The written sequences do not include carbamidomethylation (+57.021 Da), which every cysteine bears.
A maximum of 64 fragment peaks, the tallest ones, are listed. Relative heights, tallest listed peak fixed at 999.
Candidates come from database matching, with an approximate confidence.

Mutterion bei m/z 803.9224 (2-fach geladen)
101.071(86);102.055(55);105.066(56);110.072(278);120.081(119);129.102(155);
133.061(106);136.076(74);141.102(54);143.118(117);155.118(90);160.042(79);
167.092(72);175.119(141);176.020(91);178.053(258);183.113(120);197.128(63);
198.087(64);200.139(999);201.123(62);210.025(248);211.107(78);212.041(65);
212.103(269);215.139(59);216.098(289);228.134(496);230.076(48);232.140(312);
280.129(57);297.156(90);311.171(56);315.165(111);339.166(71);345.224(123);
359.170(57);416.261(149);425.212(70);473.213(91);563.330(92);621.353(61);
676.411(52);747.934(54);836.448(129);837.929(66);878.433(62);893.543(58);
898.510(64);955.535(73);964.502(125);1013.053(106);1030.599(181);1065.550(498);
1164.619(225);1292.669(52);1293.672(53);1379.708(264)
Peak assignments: 175.119 (y1); 232.140 (y2); 345.224 (y3); 416.261 (y4); 563.330 (y5); 676.411 (y6); 836.448 (y7); 964.502 (y8); 1065.550 (y9); 1164.619 (y10); 1292.669 (y11); 1379.708 (y12); 228.134 (b2); 315.165 (b3); 211.107 (b2-NH3); 297.156 (b3-H2O); 425.212 (b4-H2O); 200.139 (a2); 183.113 (internal-IS-H2O); 198.087 (internal-SQ-H2O); 201.123 (internal-IS); 216.098 (internal-SQ); 101.071 (immonium Q); 120.081 (immonium F); 1293.672 (y11 iso1)
Proposed peptides:
1) NISQVTQCLFALGR (confidence 99%)
Monoisotopic mass: 1605.8297 Da
Bonds covered: 12 of 13
Precursor neutral mass: 1605.830 Da

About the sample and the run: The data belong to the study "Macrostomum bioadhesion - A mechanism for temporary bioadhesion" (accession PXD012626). The analysed material came from Macrostomum lignano. Sample conditions: strain: DV1; material: adhesive footprints. Enzyme: trypsin. The mass spectrometer used was Q Exactive, with HCD as the fragmentation method.